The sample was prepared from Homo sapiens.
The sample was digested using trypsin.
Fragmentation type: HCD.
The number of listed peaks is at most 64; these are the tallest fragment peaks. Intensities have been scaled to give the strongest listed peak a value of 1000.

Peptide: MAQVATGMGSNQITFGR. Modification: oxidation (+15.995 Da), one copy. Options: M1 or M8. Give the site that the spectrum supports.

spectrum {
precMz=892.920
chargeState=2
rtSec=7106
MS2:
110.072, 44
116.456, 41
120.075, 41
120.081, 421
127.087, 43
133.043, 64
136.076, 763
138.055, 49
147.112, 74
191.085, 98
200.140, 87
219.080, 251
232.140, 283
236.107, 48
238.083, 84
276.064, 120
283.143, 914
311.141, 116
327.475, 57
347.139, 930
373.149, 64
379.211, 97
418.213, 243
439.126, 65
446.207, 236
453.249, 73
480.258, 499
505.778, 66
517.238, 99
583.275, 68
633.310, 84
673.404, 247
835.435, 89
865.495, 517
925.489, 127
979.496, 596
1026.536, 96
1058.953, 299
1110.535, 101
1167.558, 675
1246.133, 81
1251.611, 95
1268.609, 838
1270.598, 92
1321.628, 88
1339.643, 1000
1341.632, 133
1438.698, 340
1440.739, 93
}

Judged by b3 at 347.139, y12 at 1268.609 and y13 at 1339.643, the fit is to M1 and not to M8. The modification lies on M1, hence M[Oxidation]AQVATGMGSNQITFGR.

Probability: 0.90
Fragment annotation: [(120.081, "Imm-F"), (191.085, "a2"), (219.080, "b2"), (232.140, "y2"), (283.143, "b3-CH4SO"), (347.139, "b3"), (379.211, "y3"), (418.213, "a4"), (446.207, "b4"), (453.249, "b5-CH4SO"), (480.258, "y4"), (517.238, "b5"), (835.435, "y7"), (979.496, "y9"), (1110.535, "y10"), (1167.558, "y11"), (1268.609, "y12"), (1321.628, "y13-H2O"), (1339.643, "y13"), (1438.698, "y14")]